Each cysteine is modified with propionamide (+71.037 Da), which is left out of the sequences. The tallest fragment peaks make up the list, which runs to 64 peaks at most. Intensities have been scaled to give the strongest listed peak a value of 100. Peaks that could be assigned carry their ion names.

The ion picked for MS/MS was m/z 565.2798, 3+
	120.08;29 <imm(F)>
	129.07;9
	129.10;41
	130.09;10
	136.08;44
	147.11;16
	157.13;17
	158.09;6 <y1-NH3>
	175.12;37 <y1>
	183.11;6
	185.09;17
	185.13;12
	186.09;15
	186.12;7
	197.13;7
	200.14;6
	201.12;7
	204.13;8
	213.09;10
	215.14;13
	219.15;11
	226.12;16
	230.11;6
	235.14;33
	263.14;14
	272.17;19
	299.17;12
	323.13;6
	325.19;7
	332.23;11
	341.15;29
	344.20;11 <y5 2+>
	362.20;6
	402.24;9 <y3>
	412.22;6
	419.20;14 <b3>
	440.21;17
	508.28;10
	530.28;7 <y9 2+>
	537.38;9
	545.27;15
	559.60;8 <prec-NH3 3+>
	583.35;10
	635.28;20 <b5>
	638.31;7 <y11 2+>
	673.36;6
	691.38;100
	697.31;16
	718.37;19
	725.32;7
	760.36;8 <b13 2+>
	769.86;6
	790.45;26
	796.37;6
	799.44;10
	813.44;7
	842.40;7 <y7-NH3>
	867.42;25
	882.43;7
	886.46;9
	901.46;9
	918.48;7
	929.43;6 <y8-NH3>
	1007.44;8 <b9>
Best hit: RFDSELSGDREVQR [very likely, 90%]
PTMs: none
Chemical formula: C69H112N24O26
Calculated monoisotopic mass: 1692.8180 Da
Explained intensity: 19%
Bond coverage: 5 of 13
Precursor neutral mass: 1692.818 Da
Order taken from the database: R1-D3, S4-E5, L6-D9, R10-E11, V12-Q13

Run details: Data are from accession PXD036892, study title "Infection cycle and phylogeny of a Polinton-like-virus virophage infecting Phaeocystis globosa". Viral lysates: SDS lysis, SDS-PAGE and in-gel trypsin digestion, 60 min gradient. Cells: SDS lysis, bead beating and sonication, S-Trap in-solution trypsin digestion, 120 min gradient. Nano-LC-MS/MS on Q Exactive Plus or HF, positive mode, data-dependent HCD. Sample details: method: Q Exactive HF. The digesting enzyme was trypsin. Fragmented by HCD.